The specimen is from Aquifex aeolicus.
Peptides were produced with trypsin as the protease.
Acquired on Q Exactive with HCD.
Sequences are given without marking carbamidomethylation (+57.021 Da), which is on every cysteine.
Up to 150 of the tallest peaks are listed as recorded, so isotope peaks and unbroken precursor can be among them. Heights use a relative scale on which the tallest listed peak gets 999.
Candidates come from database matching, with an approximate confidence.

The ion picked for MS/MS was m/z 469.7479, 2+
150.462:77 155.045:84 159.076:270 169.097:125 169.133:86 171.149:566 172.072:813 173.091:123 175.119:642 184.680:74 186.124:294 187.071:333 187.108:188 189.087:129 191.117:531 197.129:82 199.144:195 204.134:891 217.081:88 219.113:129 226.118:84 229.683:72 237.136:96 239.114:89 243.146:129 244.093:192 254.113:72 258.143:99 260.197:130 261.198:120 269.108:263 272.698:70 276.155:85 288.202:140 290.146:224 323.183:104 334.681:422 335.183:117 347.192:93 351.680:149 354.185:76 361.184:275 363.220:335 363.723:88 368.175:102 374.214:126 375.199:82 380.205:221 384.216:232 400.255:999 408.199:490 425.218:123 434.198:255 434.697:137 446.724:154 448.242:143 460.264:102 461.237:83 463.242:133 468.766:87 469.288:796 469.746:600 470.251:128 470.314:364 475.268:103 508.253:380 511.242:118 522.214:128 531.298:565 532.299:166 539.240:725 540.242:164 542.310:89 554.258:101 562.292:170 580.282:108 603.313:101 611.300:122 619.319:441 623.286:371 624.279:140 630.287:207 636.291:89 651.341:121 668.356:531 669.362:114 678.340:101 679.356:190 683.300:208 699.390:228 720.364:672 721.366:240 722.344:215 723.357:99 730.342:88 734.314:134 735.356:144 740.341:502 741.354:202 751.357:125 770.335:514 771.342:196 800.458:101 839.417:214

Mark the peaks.
m/z 204.134: y2
m/z 400.255: y4
m/z 531.298: y5
m/z 668.356: y6
m/z 334.681: y6(2+)
m/z 384.216: y7(2+)
m/z 172.072: b2
m/z 408.199: b4
m/z 539.240: b5
m/z 636.291: b6
m/z 735.356: b7
m/z 186.124: y2-18
m/z 187.108: y2-17
m/z 155.045: b2-17
m/z 254.113: b3-17
m/z 522.214: b5-17
m/z 243.146: a3
m/z 380.205: a4
m/z 511.242: a5
m/z 461.237: parent-17(2+)
m/z 469.746: parent(2+)
m/z 368.175: internal VHM
m/z 335.183: y6(2+) 13C
m/z 470.251: parent(2+) 13C
m/z 532.299: y5 13C
m/z 540.242: b5 13C
m/z 669.362: y6 13C

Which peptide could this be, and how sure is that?
GNVHMPVGK 0.99

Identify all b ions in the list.
b2, b4, b5, b6 and b7.

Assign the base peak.
m/z 400.255 represents y4, namely the last 4 residues (PVGK), charge 1+.

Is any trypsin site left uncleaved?
None present.